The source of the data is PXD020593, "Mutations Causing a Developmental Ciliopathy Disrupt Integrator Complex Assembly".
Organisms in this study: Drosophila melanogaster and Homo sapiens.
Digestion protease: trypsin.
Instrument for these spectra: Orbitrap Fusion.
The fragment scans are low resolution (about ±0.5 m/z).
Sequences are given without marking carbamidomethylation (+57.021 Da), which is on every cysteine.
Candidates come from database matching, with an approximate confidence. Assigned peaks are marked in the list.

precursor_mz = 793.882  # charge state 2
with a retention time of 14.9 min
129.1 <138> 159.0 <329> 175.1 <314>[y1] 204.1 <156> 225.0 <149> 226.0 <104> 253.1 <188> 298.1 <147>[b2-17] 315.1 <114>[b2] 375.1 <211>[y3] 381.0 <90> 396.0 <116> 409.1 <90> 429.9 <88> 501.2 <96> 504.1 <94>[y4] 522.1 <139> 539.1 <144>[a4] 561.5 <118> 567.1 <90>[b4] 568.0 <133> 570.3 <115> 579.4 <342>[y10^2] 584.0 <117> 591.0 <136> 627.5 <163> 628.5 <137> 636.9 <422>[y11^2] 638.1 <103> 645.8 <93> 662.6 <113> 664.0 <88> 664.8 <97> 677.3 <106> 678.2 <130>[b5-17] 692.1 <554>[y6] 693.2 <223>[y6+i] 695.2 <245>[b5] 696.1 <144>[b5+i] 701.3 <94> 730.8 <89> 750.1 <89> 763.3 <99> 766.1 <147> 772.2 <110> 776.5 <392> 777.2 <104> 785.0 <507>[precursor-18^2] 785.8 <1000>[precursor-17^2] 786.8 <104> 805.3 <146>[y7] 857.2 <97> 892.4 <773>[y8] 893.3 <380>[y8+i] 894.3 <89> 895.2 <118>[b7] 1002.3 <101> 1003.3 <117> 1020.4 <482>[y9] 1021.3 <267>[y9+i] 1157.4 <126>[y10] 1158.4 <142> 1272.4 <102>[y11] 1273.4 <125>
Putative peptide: WQDHQSLTSESLR (confident)
Molecular formula: C67H103N21O24
Calculated mass: 1585.7485 Da
Bond coverage: 9 of 12
Measured neutral mass: 1585.749 Da
Order taken from the database: W1-Q2, T8-S9, S11-L12